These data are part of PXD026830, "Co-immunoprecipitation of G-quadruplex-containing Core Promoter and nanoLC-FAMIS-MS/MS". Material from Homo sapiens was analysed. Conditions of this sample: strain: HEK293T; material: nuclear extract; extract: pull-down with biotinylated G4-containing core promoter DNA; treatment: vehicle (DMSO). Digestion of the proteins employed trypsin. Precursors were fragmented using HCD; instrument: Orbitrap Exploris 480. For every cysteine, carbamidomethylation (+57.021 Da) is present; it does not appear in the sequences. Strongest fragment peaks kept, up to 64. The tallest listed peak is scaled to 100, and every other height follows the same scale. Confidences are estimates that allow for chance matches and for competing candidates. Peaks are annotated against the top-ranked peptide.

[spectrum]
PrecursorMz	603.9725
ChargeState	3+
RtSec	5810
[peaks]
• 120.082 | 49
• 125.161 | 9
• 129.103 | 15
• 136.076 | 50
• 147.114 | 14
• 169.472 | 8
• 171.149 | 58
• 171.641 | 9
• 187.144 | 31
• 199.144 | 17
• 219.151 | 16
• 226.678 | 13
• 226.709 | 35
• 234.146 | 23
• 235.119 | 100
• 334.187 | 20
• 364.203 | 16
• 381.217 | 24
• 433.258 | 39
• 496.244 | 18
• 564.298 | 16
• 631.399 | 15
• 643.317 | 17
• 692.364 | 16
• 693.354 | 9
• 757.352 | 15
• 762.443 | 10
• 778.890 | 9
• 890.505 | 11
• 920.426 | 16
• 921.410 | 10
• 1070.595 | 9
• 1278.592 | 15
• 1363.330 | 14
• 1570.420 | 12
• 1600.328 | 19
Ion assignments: 147.114 (y1 +K); 234.146 (y2 +S); 381.217 (y3 +F); 496.244 (y4 +D); 643.317 (y5 +F); 757.352 (y6 +N); 920.426 (y7 +Y); 1278.592 (y10 +VMQ); 199.144 (b2 +VV); 433.258 (b4 +PH); 631.399 (b6 +VV); 762.443 (b7 +M); 890.505 (b8 +Q); 129.103 (y1-18); 171.149 (a2); 235.119 (PH internal); 334.187 (VPH internal); 564.298 (PHVVM internal); 692.364 (PHVVMQ internal); 120.082 (immonium F); 136.076 (immonium Y)
Candidate sequences: {"VVPHVVMQYNFDFSK": 0.99}
Formula: C85H124N20O22S; Precursor error: +2.0 ppm; Explained intensity: 72%; Source protein: Nucleolar pre-ribosomal-associated protein 1 (URB1, O60287); Location: 568-582; Taxon: Homo sapiens; Order not fixed by the main ion series: P3-H4